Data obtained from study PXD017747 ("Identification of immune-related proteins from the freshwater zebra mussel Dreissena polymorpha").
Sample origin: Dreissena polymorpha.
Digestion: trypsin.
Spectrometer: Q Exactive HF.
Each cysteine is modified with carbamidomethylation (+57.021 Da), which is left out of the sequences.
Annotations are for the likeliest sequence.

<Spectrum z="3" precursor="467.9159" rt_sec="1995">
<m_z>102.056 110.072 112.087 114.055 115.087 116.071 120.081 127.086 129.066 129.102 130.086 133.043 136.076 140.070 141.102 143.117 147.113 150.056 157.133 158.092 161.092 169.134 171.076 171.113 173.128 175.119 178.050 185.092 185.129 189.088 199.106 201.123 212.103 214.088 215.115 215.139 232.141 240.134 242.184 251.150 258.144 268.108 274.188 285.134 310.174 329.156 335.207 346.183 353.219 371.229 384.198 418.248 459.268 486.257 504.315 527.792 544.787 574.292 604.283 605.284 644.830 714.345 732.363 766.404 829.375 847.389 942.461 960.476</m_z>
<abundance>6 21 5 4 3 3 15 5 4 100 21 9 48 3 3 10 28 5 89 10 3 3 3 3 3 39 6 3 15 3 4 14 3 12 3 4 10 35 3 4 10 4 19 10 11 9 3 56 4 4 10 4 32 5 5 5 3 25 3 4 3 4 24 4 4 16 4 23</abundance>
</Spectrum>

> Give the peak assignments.
175.119 -> y1, 232.141 -> y2, 346.183 -> y3, 459.268 -> y4, 574.292 -> y5, 732.363 -> y7, 847.389 -> y8, 960.476 -> y9, 544.787 -> y10^2, 185.129 -> b2, 158.092 -> y1-NH3, 215.115 -> y2-NH3, 329.156 -> y3-NH3, 829.375 -> y8-H2O, 942.461 -> y9-H2O, 157.133 -> a2, 240.134 -> internal-EK-H2O, 258.144 -> internal-EK, 353.219 -> internal-IEK-H2O, 371.229 -> internal-IEK, 486.257 -> internal-EKLD, 102.056 -> immonium E, 112.087 -> immonium R-NH3

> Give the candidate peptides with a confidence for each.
{"AIEKLDGTDINGR": "99%"}